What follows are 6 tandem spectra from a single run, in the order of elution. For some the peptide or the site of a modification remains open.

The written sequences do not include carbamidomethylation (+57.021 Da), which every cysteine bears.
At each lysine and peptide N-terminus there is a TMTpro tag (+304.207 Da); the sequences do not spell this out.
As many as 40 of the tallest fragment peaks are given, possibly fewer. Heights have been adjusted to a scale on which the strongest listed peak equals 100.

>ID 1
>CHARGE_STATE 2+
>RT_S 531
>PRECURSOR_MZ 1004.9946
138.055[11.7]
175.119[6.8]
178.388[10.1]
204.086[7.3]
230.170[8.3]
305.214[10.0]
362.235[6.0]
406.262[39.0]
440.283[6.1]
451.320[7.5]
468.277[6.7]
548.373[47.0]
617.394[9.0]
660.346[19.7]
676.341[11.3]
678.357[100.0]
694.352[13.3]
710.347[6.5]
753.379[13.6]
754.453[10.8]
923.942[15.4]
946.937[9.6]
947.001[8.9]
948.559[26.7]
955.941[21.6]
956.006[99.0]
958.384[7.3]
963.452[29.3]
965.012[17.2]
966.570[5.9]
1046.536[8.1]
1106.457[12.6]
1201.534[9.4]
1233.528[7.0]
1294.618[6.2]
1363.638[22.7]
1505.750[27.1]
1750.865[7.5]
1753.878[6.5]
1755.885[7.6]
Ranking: {"TPGNCEPPHS[Phospho]PK": 0.99}
Labelled peaks:
p-H3PO4²⁺ 956.01
y(2) 548.37
b(1) 406.26
b(6) 963.45
y(11)-H3PO4 1505.75
y(6)-H3PO4 948.56
b(10)-H3PO4 1363.64
y(11)-H3PO4²⁺ 753.38
y(9)-H3PO4²⁺ 676.34
y(4)-H3PO4 754.45
intact tag 305.21
y(3)-H3PO4 617.39
y(6) 1046.54
y(1) 451.32
b(9) 1294.62

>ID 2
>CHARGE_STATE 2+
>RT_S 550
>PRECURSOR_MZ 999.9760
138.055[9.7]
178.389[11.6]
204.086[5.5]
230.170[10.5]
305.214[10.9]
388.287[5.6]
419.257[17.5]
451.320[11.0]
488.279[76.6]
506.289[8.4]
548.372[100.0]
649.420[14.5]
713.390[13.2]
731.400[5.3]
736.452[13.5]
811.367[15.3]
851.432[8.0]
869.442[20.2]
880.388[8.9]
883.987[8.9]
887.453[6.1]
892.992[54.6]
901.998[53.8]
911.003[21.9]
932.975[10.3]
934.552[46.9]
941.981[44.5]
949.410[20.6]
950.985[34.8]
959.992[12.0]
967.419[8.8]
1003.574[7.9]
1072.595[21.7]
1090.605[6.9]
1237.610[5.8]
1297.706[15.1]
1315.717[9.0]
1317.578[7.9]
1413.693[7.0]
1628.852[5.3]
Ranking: {"NS[Phospho]PQSS[Phospho]PTSTPK": 0.85, "NS[Phospho]PQS[Phospho]SPTSTPK": 0.10}
These differ only in where the modification sits.
Labelled peaks (first sequence):
y(2) 548.37
b(2)-H3PO4 488.28
y(6) 934.55
p-H3PO4²⁺ 950.99
b(1) 419.26
b(4) 811.37
y(3) 649.42
y(4) 736.45
b(4)-H3PO4 713.39
y(1) 451.32
intact tag 305.21
y(10)-H3PO4 1315.72
b(5)-H2O 880.39
b(6)-H3PO4 967.42
y(7)-H3PO4 1003.57
y(10) 1413.69
y(8)-H3PO4 1090.61

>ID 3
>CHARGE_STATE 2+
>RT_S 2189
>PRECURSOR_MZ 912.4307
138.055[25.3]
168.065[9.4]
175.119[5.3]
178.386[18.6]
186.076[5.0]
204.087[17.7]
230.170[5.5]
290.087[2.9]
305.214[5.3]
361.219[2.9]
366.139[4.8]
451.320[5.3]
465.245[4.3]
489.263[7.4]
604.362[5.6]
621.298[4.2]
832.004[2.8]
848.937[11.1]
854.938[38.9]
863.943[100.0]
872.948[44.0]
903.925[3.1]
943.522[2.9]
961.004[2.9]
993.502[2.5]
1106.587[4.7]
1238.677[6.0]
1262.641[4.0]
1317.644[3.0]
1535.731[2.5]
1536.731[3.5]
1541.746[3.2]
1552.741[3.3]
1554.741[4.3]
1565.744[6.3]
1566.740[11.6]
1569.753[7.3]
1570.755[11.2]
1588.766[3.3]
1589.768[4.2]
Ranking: {"CSS[Phospho]LSSLSQEVSR": 0.25, "CSSLS[Phospho]SLSQEVSR": 0.20, "CSSLSS[Phospho]LSQEVSR": 0.15, "CS[Phospho]SLSSLSQEVSR": 0.15, "another sequence or form": 0.25}
These differ only in where the modification sits.
Labelled peaks (first sequence):
intact tag 305.21
y(1) 175.12
b(1) 465.25
b(3)-H3PO4 621.30
p-NH3²⁺ 903.93
y(3) 361.22

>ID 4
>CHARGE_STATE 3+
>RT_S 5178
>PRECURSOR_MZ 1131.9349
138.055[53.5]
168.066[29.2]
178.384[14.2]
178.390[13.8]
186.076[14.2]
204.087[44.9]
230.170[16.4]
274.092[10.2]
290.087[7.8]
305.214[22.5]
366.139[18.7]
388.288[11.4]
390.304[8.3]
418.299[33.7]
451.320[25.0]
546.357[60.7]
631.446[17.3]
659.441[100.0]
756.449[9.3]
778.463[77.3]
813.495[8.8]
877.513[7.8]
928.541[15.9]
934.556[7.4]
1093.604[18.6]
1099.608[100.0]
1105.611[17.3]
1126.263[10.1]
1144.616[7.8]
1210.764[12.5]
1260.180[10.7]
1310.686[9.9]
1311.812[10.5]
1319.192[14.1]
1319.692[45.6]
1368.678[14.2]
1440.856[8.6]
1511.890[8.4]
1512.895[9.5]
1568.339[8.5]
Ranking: {"LQIPGDTDS[Phospho]SEIELAETKPTEK": 0.50, "LQIPGDTDSS[Phospho]EIELAETKPTEK": 0.45, "LQIPGDT[Phospho]DSSEIELAETKPTEK": 0.05}
These differ only in where the modification sits.
Labelled peaks (first sequence):
b(3) 659.44
y(4) 778.46
b(2) 546.36
b(1) 418.30
y(1) 451.32
intact tag 305.21
a(3) 631.45
b(6) 928.54
y(19)-H3PO4²⁺ 1319.19
y(5) 1210.76
y(6) 1311.81
p-NH3³⁺ 1126.26
y(8) iso1 1512.90
y(8)²⁺ 756.45
y(7) 1440.86
y(8) 1511.89
a(1) 390.30
y(10)²⁺ 877.51
b(8) 1144.62

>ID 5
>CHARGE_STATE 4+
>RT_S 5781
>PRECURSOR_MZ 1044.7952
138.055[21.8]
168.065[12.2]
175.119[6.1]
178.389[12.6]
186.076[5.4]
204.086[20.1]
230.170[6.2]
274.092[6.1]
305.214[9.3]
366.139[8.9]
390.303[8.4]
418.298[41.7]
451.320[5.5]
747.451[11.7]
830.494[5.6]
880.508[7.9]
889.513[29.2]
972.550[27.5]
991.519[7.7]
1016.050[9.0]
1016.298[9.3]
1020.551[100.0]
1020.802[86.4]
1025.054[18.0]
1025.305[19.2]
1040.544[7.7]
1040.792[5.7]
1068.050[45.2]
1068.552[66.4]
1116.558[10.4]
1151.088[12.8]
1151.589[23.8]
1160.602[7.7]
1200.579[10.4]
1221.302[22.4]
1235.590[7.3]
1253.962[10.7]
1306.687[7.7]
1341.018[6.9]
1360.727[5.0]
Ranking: {"LPSVEEAEVSKPS[Phospho]PPASKDEDEDFQAILR": 0.85, "another sequence or form": 0.15}
Labelled peaks:
y(16)²⁺ iso1 1068.55
y(16)²⁺ 1068.05
b(1) 418.30
b(11)²⁺ 889.51
b(13)-H3PO4²⁺ 972.55
y(18)-H3PO4²⁺ iso1 1151.59
y(18)-H3PO4²⁺ 1151.09
y(6) 747.45
intact tag 305.21
a(1) 390.30
b(11)-H2O²⁺ 880.51
y(8) 991.52
p-NH3⁴⁺ 1040.54
y(10) 1235.59
y(1) 175.12
p-NH3⁴⁺ iso1 1040.79
b(5) 830.49

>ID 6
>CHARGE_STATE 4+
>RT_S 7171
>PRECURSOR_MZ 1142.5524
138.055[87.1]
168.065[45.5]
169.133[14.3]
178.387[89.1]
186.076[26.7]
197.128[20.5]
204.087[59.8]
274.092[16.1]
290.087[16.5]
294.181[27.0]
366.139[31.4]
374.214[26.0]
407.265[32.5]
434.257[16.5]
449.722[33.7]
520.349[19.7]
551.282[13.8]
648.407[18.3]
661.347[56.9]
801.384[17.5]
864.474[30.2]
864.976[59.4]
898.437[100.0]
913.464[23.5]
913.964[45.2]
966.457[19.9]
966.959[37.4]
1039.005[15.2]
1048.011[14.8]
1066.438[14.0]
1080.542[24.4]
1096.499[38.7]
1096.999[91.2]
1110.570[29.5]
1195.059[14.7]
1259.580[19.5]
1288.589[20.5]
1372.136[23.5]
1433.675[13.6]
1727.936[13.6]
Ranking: {"EASS[Phospho]PPTHIQLQEEMEPVEGPAPPVLIQLS[Phospho]PPNTDAGAR": 0.35, "EAS[Phospho]SPPTHIQLQEEMEPVEGPAPPVLIQLS[Phospho]PPNTDAGAR": 0.25, "another sequence or form": 0.40}
These differ only in where the modification sits.
Labelled peaks (first sequence):
y(9) 898.44
b(16)²⁺ iso1 1097.00
y(17)-H3PO4²⁺ iso1 864.98
b(4)-H3PO4 661.35
y(17)²⁺ iso1 913.96
b(16)²⁺ 1096.50
b(14)²⁺ iso1 966.96
y(9)²⁺ 449.72
int(PPVL) 407.27
y(17)-H3PO4²⁺ 864.47
int(PPV) 294.18
y(4) 374.21
y(11)-H3PO4 1080.54
y(17)²⁺ 913.46
b(14)²⁺ 966.46
int(PPVLI) 520.35
int(PPVLIQ) 648.41
y(8) 801.38
b(1) 434.26
int(PVEGPA) 551.28
y(17)-H3PO4 1727.94

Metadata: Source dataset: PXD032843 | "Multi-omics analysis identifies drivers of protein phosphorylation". Origin (species): Mus musculus. Urea lysis, reduction/alkylation, Lys-C/trypsin digestion, TMT16plex (heart, kidney) or TMT11plex (liver) labelling with pooled reference channel, Fe-NTA phosphopeptide enrichment; nanoLC on Orbitrap Eclipse/Lumos, SPS-MS3, FAIMS. Sample details: strain: Collaborative Cross strains (mixed in multiplex); material: kidney; treatment: fasted 6 hours; extract: Fe-NTA phosphopeptide enrichment; multiplexed samples: male and female mice of 58 Collaborative Cross strains plus pooled reference. Proteins were cut into peptides with trypsin. How were the ions fragmented? By HCD.